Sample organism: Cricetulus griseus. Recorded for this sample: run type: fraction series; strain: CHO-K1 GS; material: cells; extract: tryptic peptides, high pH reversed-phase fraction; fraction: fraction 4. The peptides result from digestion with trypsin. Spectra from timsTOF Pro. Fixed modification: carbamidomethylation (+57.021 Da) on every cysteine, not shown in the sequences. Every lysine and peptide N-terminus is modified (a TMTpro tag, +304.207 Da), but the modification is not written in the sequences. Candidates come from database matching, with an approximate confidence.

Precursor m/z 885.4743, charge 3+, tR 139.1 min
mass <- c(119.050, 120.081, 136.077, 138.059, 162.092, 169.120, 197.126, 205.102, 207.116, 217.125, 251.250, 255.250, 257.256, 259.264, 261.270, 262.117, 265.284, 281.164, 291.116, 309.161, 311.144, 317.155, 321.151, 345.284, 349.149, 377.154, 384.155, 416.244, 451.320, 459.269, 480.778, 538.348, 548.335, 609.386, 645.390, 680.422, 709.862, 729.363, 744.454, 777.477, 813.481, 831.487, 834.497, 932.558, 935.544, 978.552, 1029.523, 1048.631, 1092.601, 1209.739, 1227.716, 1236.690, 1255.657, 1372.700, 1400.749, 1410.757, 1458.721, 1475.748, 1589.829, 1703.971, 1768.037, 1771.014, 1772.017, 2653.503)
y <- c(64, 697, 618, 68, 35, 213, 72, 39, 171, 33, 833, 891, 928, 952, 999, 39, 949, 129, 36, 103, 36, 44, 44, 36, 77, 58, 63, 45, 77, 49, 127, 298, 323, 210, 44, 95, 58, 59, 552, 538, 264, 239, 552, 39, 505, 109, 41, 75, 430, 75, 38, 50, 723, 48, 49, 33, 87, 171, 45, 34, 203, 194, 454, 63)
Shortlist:
1. ATAPVSFNYYGMITGPAASK	99%
Mass error: -2.3 ppm; Intensity explained: 46%; Order taken from the database: A1-A3
Ions assigned: imm F 120.081, imm Y 136.077, internal PV 197.126, internal FN 262.117, internal SFN 349.149, internal YYG 384.155, y1 451.320, y7-H2O++ 459.269, y2 538.348, b3 548.335, y3 609.386, b4 645.390, y4 680.422, b5 744.454, y5 777.477, b6-H2O 813.481, b6 831.487, y6 834.497, y7 935.544, b7 978.552, y8 1048.631, b8 1092.601, y10 1236.690, b9 1255.657, b11-NH3 1458.721, b11 1475.748